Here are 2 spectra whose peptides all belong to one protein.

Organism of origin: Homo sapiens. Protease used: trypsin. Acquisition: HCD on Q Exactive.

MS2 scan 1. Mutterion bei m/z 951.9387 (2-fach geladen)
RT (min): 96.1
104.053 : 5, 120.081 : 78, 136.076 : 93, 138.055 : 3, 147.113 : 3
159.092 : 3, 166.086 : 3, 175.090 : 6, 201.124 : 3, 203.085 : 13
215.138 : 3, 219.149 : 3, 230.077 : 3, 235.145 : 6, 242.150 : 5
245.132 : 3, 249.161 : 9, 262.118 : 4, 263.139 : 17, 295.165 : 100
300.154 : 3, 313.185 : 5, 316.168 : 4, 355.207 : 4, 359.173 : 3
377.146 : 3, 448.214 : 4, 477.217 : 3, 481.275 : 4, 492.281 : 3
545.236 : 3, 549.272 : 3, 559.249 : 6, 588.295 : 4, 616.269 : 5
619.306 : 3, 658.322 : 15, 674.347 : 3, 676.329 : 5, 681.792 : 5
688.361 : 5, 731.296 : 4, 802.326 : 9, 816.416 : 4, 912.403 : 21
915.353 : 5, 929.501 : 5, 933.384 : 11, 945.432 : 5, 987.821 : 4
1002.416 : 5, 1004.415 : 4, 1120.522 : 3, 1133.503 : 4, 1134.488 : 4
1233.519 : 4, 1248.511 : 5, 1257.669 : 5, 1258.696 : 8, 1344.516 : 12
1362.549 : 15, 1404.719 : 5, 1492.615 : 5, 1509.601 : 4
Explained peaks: 295.165 y2, 245.132 b2, 359.173 b3, 545.236 b5, 616.269 b6, 731.296 b7, 802.326 b8, 933.384 b9, 1133.503 b11, 1248.511 b12, 1362.549 b14, 1509.601 b15, 915.353 b9-H2O, 1002.416 b10-H2O, 1492.615 b15-NH3, 175.090 internal-AM-CO, 201.124 internal-SL, 203.085 internal-AM, 230.077 internal-DGG, 235.145 internal-VY-CO, 262.118 internal-GGF, 263.139 internal-VY, 377.146 internal-DGGF, 104.053 imm. M, 120.081 imm. F, 136.076 imm. Y
Top candidate: IMNGEADAMSLDGGFVYI
How sure: 99%
Alternative assignments: none

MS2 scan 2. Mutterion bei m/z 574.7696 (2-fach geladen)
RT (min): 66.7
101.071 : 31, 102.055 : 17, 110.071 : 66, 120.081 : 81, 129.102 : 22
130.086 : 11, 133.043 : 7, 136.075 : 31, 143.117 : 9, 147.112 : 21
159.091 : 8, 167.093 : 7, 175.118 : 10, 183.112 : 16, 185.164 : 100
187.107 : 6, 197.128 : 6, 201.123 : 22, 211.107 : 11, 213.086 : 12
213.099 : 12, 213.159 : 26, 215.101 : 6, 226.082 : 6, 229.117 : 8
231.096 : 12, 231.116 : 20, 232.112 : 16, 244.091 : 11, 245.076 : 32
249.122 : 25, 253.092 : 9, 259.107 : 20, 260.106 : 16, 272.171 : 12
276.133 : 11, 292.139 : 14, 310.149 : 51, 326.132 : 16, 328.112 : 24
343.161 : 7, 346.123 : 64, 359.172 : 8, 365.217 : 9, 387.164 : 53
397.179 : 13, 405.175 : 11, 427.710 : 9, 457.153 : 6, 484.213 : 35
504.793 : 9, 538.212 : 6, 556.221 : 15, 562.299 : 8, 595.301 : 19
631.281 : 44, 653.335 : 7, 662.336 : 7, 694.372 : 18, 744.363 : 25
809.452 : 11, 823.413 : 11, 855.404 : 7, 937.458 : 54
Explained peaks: 213.099 y2, 310.149 y3, 397.179 y4, 484.213 y5, 631.281 y6, 744.363 y7, 405.175 b3, 292.139 y3-H2O, 427.710 y8-H2O++, 259.107 b2-H2O, 387.164 b3-H2O, 102.055 a1, 249.122 a2, 101.071 imm. Q, 110.071 imm. H, 120.081 imm. F
Top candidate: EFQLFSSPHG
How sure: 99%
Alternative assignments: none

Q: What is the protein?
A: Serotransferrin (TF, P02787).

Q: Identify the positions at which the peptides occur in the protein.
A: EFQLFSSPHG (300-309), IMNGEADAMSLDGGFVYI (400-417).

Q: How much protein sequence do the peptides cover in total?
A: Of the 698 residues in the protein, the peptides cover 28, or 4%.